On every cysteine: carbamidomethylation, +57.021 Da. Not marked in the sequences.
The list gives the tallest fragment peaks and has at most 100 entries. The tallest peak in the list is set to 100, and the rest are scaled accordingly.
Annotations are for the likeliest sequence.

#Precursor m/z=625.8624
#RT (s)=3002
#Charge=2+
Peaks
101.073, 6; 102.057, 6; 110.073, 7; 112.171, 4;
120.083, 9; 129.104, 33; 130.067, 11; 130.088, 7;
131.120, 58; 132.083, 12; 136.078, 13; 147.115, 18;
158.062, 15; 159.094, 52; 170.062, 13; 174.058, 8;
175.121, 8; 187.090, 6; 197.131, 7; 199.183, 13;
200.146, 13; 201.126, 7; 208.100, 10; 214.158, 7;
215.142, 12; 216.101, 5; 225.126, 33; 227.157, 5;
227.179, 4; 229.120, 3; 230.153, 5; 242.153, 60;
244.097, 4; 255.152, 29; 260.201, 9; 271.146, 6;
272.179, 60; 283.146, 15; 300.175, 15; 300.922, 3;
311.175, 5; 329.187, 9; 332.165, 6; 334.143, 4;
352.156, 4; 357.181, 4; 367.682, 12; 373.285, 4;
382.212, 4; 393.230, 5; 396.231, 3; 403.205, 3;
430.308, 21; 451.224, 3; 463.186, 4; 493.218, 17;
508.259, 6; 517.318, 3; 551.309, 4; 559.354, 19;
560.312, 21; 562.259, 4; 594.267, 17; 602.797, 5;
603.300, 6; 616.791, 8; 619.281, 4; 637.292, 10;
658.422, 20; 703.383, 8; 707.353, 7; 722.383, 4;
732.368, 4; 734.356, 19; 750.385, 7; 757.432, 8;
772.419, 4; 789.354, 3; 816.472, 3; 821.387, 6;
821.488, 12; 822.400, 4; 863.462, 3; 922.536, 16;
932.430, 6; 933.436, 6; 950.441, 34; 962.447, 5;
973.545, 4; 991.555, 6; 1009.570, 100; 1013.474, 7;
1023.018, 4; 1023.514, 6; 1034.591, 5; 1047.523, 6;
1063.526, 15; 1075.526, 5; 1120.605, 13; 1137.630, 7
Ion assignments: y(1) +K (147.12), y(2) +L (260.20), y(3) +L (373.29), y(4) +G (430.31), y(5) +E (559.35), y(6) +V (658.42), y(7) +Y (821.49), y(8) +T (922.54), y(9) +S (1009.57), y(10) +Q (1137.63), b(2) +IQ (242.15), b(3) +S (329.19), y(1)-H2O (129.10), y(1)-NH3 (130.09), y(9)-H2O (991.56), y(10)-NH3 (1120.61), y(10)-H2O^2+ (560.31), b(2)-NH3 (225.13), b(3)-H2O (311.18), a(2) (214.16), int. STY-H2O (334.14), int. STY (352.16), int. STYV (451.22), imm. Q (101.07), imm. E (102.06), imm. Y (136.08)
Candidate: IQSTYVEGLLK
Posterior probability: 99%
Runners-up: none found
Mods: none
Calculated mass: 1249.6918 Da
Intensity explained: 38%
Precursor neutral mass: 1249.710 Da
Order not fixed by the main ion series: none
Further peaks fit a co-eluting peptide: IITKPFSGEEFGHQLIGETIQR [z=4] - y(1) (175.12), b(2) (227.18), y(4) (517.32), y(6) (703.38), y(7) (816.47), b(9) (973.55)

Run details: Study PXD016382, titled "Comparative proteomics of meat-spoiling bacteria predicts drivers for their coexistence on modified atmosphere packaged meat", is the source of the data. Sample details: material: bacterial cells; medium: meat simulation medium; time: exponential growth phase. Proteins were proteolysed with trypsin. Peptides were fragmented with HCD and the spectra were recorded on Q Exactive HF-X.